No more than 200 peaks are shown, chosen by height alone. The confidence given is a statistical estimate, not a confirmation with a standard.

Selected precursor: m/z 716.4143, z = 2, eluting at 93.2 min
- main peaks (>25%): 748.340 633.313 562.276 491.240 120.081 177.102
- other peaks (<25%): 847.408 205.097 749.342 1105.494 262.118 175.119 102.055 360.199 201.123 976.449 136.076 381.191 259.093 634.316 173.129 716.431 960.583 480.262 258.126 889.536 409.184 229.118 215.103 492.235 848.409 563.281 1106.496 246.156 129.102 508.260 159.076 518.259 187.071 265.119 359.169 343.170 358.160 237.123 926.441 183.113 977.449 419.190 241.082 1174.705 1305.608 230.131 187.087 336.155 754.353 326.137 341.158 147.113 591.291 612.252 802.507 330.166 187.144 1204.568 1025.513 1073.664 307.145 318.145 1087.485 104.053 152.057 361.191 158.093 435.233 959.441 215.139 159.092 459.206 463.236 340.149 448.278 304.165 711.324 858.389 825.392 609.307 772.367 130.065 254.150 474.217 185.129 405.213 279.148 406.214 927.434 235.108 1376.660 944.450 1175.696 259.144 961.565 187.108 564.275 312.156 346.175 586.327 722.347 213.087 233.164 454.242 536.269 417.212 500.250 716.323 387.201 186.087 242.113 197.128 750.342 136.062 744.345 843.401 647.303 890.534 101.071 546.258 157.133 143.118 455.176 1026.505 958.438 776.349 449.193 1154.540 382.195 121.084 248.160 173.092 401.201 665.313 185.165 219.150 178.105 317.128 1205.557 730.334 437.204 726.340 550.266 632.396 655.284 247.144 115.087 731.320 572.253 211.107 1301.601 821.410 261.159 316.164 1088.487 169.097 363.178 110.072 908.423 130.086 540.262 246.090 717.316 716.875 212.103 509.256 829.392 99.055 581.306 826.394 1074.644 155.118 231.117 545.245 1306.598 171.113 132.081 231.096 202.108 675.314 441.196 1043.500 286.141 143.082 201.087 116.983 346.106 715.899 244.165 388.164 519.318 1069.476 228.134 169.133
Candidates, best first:
1. AWTLASGLLASLTK, 0.90
Elemental formula: C66H110N16O19
Theoretical neutral mass: 1430.8133 Da
Bond coverage: 10 of 13
Source protein: THO complex subunit 2 (Esi_0113_0005, D8LD24)
Residues: 580-593
Species: Ectocarpus siliculosus
Measured neutral mass: 1430.814 Da
Matched peaks: {"129.102": "y1-18", "130.086": "y1-17", "147.113": "y1", "159.092": "immonium W", "230.131": "a2", "248.160": "y2", "258.126": "b2", "341.158": "b3-18", "359.169": "b3", "448.278": "y4", "454.242": "b4-18", "519.318": "y5", "632.396": "y6", "802.507": "y8", "889.536": "y9", "890.534": "y9 iso1", "960.583": "y10", "1073.664": "y11", "1174.705": "y12"}

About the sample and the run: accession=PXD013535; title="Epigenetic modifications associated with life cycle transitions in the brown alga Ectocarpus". Sample origin: Ectocarpus siliculosus. Conditions of this sample: strain: Ec32; material: histones from isolated nuclei; extract: acid-extracted histones, SDS-PAGE gel band, protease digest. Protease: trypsin. Instrument: Q Exactive HF-X, HCD.